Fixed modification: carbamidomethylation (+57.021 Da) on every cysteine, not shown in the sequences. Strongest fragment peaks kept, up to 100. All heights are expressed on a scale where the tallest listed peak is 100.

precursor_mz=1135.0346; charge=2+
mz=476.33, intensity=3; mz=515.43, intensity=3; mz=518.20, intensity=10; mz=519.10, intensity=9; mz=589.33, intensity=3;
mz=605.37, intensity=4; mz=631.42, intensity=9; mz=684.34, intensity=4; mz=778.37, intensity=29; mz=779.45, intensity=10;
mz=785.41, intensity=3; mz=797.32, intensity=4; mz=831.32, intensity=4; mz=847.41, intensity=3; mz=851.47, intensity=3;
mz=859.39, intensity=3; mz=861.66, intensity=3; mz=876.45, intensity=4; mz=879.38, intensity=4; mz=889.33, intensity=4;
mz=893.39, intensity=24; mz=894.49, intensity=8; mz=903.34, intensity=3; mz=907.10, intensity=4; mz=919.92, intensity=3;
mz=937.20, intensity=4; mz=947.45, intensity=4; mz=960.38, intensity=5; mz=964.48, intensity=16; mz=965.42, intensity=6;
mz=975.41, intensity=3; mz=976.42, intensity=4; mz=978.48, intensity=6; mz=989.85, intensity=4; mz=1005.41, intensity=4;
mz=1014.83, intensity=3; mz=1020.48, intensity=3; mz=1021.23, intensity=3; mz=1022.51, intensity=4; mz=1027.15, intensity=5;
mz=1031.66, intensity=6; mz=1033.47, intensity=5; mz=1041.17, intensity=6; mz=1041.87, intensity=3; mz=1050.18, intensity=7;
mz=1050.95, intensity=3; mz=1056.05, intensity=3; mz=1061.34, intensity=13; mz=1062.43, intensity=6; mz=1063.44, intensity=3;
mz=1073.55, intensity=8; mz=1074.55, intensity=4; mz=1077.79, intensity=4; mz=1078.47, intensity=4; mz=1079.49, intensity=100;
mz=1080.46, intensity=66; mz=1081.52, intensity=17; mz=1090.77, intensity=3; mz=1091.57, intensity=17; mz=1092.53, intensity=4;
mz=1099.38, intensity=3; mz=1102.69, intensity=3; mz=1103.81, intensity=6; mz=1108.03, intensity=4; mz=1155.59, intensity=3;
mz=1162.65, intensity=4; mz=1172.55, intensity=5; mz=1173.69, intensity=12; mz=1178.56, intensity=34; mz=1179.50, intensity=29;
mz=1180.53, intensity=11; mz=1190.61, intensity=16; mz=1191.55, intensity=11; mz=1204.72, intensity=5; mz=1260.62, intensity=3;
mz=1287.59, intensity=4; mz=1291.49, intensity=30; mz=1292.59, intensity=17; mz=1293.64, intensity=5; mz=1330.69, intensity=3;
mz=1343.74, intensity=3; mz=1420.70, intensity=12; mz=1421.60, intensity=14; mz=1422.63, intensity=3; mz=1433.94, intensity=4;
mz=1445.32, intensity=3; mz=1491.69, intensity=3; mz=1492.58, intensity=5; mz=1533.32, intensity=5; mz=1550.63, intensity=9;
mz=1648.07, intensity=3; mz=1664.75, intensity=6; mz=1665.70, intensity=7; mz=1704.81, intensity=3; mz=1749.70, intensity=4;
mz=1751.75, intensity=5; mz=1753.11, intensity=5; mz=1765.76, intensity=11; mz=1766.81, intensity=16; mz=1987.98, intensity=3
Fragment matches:
a(5): 476.33
y(4): 518.20
b(6): 605.37
y(5): 631.42
y(6): 778.37
y(6) 13C: 779.45
b(8)-H2O: 831.32
y(7)-NH3: 876.45
y(7): 893.39
y(7) 13C: 894.49
y(8)-NH3: 947.45
b(9)-H2O: 960.38
y(8): 964.48
y(8) 13C: 965.42
b(9): 978.48
b(10)-H2O: 1073.55
b(10)-H2O 13C: 1074.55
y(9): 1079.49
y(9) 13C: 1080.46
b(10): 1091.57
b(10) 13C: 1092.53
a(11): 1162.65
b(11)-H2O: 1172.55
y(10): 1178.56
y(10) 13C: 1179.50
b(11): 1190.61
b(11) 13C: 1191.55
b(12)-H2O: 1287.59
y(11): 1291.49
y(11) 13C: 1292.59
y(12): 1420.70
b(14): 1491.69
y(14): 1664.75
y(14) 13C: 1665.70
b(16): 1751.75
y(15): 1765.76
Putative peptide: GILGYTDEELVS(+27.99)ADFINDNR
How sure: high
Other candidates: n/a
Modifications: formylation on S12
Precursor mass error: +0.0 ppm
Matched intensity: 63%
Backbone bonds with an ion: 11 of 19
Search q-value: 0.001
Observed mass: 2268.055 Da
Order taken from the database: G1-Y5, D7-E8, N17-R20

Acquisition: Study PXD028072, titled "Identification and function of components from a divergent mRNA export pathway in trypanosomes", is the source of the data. The biological source of the sample is Trypanosoma cruzi Dm28c. Digestion was done with trypsin. The instrument in this experiment was LTQ Orbitrap XL ETD. Fragment tolerance: 0.5 m/z.